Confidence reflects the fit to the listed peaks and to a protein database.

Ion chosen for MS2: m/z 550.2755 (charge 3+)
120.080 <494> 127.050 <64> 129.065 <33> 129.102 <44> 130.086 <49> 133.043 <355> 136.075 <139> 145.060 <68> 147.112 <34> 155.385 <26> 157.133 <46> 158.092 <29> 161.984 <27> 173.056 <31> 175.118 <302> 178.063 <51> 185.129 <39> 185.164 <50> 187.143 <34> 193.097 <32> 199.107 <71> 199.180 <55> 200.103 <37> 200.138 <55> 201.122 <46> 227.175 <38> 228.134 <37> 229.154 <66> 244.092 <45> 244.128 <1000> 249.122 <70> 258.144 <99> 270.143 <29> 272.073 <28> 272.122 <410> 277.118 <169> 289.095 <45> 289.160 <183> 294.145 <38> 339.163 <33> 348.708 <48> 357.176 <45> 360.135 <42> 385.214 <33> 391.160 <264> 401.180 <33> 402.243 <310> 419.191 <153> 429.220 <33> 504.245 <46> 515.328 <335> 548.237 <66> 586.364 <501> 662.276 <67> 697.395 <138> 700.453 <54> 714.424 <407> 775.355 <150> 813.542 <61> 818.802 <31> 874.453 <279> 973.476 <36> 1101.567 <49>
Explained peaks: 175.118 y1 +R; 289.160 y2 +N; 402.243 y3 +I; 515.328 y4 +L; 586.364 y5 +A; 714.424 y6 +Q; 874.453 y7 +C[Carbamidomethyl]; 1101.567 y9 +NL; 173.056 b1 +[Carbamidomethyl]-D; 272.122 b2 +V; 419.191 b3 +F; 548.237 b4 +E; 662.276 b5 +N; 775.355 b6 +L; 158.092 y1-NH3; 385.214 y3-NH3; 697.395 y6-NH3; 429.220 y7-NH3^2; 401.180 b3-H2O; 145.060 a1; 244.128 a2; 157.133 int. AL-CO; 185.129 int. AL; 199.180 int. LI-CO; 200.103 int. QA; 200.138 int. NL-CO; 227.175 int. LI; 228.134 int. NL; 244.092 int. EN; 249.122 int. FE-CO; 277.118 int. FE; 289.095 int. C[Carbamidomethyl]Q; 339.163 int. ENL-H2O; 357.176 int. ENL; 391.160 int. FEN; 504.245 int. FENL; 120.080 imm F; 133.043 imm C(cam)
Best match: [Carbamidomethyl]-DVFENLC[Carbamidomethyl]QALINR
Assignment confidence: 0.70
Other contenders: D[Carbamidomethyl]VFENLC[Carbamidomethyl]QALINR (confidence 0.20)
From protein: Chaperone protein dnaK (dnaK, A0T0H7); Precursor neutral mass: 1647.805 Da

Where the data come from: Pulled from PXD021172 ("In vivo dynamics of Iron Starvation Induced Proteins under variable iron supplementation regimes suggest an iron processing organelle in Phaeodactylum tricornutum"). The sample was prepared from Phaeodactylum tricornutum. Conditions of this sample: material: cells. Peptides were generated by digestion with trypsin. What were the spectra measured on? Q Exactive Plus.